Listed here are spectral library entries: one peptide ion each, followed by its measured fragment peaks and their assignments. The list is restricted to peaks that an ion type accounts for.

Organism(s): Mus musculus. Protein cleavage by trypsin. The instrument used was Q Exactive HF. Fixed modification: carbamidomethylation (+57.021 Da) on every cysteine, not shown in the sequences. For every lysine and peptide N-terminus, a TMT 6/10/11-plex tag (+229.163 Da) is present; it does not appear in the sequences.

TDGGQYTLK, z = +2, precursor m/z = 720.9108
136.076,"3.1" = Y immonium
230.170,"100.0" = cleaved tag
247.107,"1.7" = int YT-18
265.119,"1.7" = int YT
303.222,"8.6" = a1
331.219,"14.1" = b1
358.138,"2.0" = int DGGQ
376.276,"47.8" = y1
377.241,"2.3" = y4^2+
446.245,"45.5" = b2
489.360,"18.3" = y2
503.267,"5.5" = b3
532.295,"1.7" = a4
560.290,"14.8" = b4
590.408,"17.7" = y3
660.352,"13.0" = a5
688.347,"30.8" = b5
711.904,"2.1" = parent-18^2+
712.403,"2.1" = parent-17^2+
753.474,"9.6" = y4
823.413,"10.6" = a6
851.415,"17.7" = b6
924.467,"6.0" = a7
934.450,"11.8" = b7-18
952.459,"20.3" = b7
995.574,"16.5" = y7
1037.547,"2.7" = a8
1047.528,"5.0" = b8-18
1065.540,"7.1" = b8
Confidence: confident, 99%

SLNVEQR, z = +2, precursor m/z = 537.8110
101.072,"10.6" = Q immonium
102.056,"20.8" = E immonium
112.087,"12.2" = R-17 immonium
157.109,"3.9" = y1-18
158.093,"21.1" = y1-17
175.119,"57.6" = y1
186.124,"4.7" = int NV-28
201.124,"4.4" = int VE-28
214.119,"6.5" = int NV
228.135,"9.7" = int LN
229.118,"2.1" = int VE
230.170,"93.6" = cleaved tag
240.098,"6.8" = int EQ-18
258.108,"3.1" = int EQ
285.168,"4.1" = y2-18
286.151,"17.4" = y2-17
289.208,"12.4" = a1
303.178,"54.6" = y2
317.202,"33.6" = b1
327.204,"1.9" = int LNV
343.163,"1.9" = int NVE
357.178,"1.6" = int VEQ
402.292,"9.3" = a2
412.276,"1.9" = b2-18
415.193,"3.6" = y3-17
430.287,"26.4" = b2
432.222,"2.1" = y3
516.336,"14.4" = a3
531.289,"3.6" = y4
544.330,"100.0" = b3
615.403,"22.5" = a4
628.306,"8.7" = y5-17
643.399,"29.9" = b4
645.334,"7.9" = y5
744.446,"7.4" = a5
758.412,"6.3" = y6
772.443,"19.4" = b5
Confidence: confident, 99%

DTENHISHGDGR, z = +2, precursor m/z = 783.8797
110.072,"41.6" = H immonium
112.088,"7.8" = R-17 immonium
158.093,"6.5" = y1-17
175.119,"13.7" = y1
225.099,"12.8" = int SH
230.171,"29.9" = cleaved tag
232.141,"100.0" = y2
345.198,"30.2" = b1
418.250,"9.0" = a2
541.249,"9.1" = y5
575.289,"7.8" = b3
628.277,"10.5" = y6
689.335,"42.4" = b4
741.366,"10.7" = y7
798.394,"24.9" = a5
826.393,"54.3" = b5
878.427,"6.4" = y8
921.463,"8.5" = b6-18
939.474,"9.5" = b6
1335.621,"7.1" = b10
Confidence: confident, 99%